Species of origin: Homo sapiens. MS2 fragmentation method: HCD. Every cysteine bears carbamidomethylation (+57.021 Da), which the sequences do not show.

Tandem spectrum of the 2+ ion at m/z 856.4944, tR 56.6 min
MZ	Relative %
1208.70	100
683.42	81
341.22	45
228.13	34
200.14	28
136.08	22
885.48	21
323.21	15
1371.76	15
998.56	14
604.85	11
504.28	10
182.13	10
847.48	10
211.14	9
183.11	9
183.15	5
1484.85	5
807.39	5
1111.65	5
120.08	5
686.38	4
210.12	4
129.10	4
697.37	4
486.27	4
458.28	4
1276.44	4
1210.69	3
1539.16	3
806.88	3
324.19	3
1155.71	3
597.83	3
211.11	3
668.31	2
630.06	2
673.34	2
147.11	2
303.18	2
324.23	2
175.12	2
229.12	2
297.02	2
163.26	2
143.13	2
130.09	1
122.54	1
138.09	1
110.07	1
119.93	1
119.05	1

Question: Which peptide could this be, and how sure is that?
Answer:
1. QVLYPLLSDPALNLR 0.99

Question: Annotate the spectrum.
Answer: 136.08 (imm(Y)) | 175.12 (y1) | 183.15 (internal PL-CO) | 200.14 (a2) | 210.12 (b2-H2O) | 211.11 (b2-NH3) | 211.14 (internal PL) | 228.13 (b2) | 323.21 (b3-H2O) | 324.19 (b3-NH3) | 324.23 (internal PLL) | 341.22 (b3) | 486.27 (b4-H2O) | 504.28 (b4) | 604.85 (y11²⁺) | 683.42 (y6) | 686.38 (y12²⁺) | 847.48 (precursor-H2O²⁺) | 885.48 (y8) | 998.56 (y9) | 1111.65 (y10) | 1208.70 (y11) | 1371.76 (y12) | 1484.85 (y13)